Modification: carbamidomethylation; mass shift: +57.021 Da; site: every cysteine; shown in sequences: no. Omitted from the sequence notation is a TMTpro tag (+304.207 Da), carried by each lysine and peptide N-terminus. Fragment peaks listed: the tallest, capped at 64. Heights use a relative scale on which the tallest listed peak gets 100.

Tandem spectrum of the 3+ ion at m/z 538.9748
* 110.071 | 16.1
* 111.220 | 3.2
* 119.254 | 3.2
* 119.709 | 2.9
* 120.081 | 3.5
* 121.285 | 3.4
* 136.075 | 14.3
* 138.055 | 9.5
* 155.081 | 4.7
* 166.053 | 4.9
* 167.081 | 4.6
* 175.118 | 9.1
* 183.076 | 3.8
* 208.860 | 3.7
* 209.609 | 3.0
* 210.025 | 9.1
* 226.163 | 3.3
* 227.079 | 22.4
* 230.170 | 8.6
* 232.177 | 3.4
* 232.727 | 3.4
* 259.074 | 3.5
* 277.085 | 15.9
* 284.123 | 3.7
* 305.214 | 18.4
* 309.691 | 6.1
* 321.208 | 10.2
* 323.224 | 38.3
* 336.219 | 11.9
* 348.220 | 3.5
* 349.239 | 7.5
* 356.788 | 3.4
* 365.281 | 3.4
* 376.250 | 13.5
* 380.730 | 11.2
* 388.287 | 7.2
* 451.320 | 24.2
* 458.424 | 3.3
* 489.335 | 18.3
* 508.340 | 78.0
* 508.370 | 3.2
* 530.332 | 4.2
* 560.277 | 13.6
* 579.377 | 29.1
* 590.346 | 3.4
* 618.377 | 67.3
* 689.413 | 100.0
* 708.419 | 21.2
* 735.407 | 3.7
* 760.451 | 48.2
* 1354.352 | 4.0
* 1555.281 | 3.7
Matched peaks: y1 +K (451.32); y1^2 (226.16); y2 +G (508.34); y3 +A (579.38); y4 +E (708.42); b1 +A (376.25); b2 +L (489.34); b3 +E (618.38); b4 +A (689.41); b5 +A (760.45); int M[Oxidation]E-H2O (259.07); int M[Oxidation]E (277.09); whole tag (305.21)
Putative peptide: ALEAAM[Oxidation]EAGK - 99%
Calculated monoisotopic mass: 1613.8944 Da | Error: +5.1 ppm | Matched intensity: 61% | Bonds covered: 9 of 9 | Observed mass: 1613.903 Da | Stretches of unproven order: none

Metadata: Proteolysis was carried out with trypsin. Mass spectrometer used: Orbitrap Exploris 480. The software merged each recognised isotope cluster into one peak at charge 1.